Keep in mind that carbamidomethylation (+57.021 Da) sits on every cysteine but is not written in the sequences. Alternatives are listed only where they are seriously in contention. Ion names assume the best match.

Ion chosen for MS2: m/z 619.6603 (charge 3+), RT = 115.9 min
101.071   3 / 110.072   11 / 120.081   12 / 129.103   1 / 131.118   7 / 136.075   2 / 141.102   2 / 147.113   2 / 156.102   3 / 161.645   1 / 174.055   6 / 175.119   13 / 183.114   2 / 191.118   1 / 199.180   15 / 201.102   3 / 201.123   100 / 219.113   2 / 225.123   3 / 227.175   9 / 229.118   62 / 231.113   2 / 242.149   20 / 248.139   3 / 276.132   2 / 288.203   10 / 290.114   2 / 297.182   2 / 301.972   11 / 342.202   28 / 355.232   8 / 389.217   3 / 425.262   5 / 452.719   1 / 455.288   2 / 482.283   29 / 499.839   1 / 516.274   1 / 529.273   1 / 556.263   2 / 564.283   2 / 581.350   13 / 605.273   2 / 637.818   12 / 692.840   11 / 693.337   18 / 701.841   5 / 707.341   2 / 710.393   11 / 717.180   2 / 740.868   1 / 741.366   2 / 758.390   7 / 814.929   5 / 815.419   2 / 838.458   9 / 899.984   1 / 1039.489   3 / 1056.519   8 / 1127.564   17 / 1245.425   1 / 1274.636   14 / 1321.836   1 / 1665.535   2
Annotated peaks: 175.119 y1 +R; 288.203 y2 +L; 425.262 y3 +H; 482.283 y4 +G; 581.350 y5 +V; 710.393 y6 +E; 838.458 y7 +Q; 1056.519 y8 +W(+31.99); 1127.564 y9 +A; 564.283 y9^2; 1274.636 y10 +F; 637.818 y10^2; 701.841 y11^2 +Q; 758.390 y12^2 +L; 814.929 y13^2 +I; 229.118 b2 +DI; 342.202 b3 +I; 455.288 b4 +L; 1039.489 y8-NH3; 692.840 y11-H2O^2; 693.337 y11-NH3^2; 201.123 a2; 191.118 internal FA-CO; 199.180 internal II-CO; 219.113 internal FA; 227.175 internal II; 242.149 internal LQ; 248.139 internal QF-CO; 276.132 internal QF; 290.114 internal AW(+31.99); 355.232 internal ILQ; 389.217 internal LQF; 101.071 Imm-Q; 110.072 Imm-H; 120.081 Imm-F
Potential peptides:
1. DIILQFAW(+31.99)QEVGHLR (very likely, 90%)
Modified residues: dioxidation on W8; Elemental formula: C85H129N23O24; Precursor error: +0.5 ppm; Intensity explained: 87%; Cleavages seen: 13 of 14; Neutral mass: 1855.959 Da

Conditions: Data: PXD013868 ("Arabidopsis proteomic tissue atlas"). Organism of origin: Arabidopsis thaliana. Experimental condition: strain: Columbia-0; genotype: wild type. For digestion, trypsin was used. The peptide ions were fragmented by HCD; the mass spectrometer was Q Exactive HF.